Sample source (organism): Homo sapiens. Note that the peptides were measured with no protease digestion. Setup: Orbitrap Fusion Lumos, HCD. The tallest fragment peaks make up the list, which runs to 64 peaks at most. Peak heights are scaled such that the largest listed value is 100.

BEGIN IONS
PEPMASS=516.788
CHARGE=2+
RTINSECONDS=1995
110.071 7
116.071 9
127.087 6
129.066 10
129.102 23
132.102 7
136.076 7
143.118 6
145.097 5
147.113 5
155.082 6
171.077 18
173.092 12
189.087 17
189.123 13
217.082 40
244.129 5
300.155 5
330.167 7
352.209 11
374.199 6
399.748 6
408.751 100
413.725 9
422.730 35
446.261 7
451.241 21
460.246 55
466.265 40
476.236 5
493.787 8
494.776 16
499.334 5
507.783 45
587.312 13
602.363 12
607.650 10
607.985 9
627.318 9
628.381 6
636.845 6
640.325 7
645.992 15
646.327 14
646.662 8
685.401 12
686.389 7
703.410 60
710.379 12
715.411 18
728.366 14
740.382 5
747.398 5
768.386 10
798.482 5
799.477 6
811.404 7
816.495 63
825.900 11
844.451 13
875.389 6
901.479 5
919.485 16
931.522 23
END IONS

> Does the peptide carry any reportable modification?
No, there is none to report.

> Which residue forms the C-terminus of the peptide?
Leucine or isoleucine, L/I.

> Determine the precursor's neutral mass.
First m/z − 1.00728, then × 2: 1031.561 Da.

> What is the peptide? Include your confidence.
TDLTRKEGL - 99%

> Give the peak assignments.
y7++ at 408.751, y7+ at 816.495, y6+ at 703.410, precursor-H2O++ at 507.783, b2+ at 217.082, y8++ at 466.265, b7++ at 422.730, y8+ at 931.522, b8++ at 451.241, b6+ at 715.411, a2+ at 189.087, b7+ at 844.451, y2+ at 189.123, b5+ at 587.312, y5+ at 602.363, y6-H2O+ at 685.401, y6++ at 352.209, b7-H2O++ at 413.725, y1+ at 132.102, b3+ at 330.167, y6-NH3+ at 686.389, y4+ at 446.261, y7-H2O++ at 399.748, y3-H2O+ at 300.155, b8+ at 901.479, internal LTRK at 499.334, y7-H2O+ at 798.482

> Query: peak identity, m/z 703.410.
Peak at m/z 703.410, assigned y6+: the last 6 residues (TRKEGL), charge 1+.

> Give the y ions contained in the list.
y1, y2, y4, y5, y6, y7 and y8.

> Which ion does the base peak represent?
The ion y7++ gives the peak at m/z 408.751; it corresponds to the last 7 residues (LTRKEGL), charge 2+.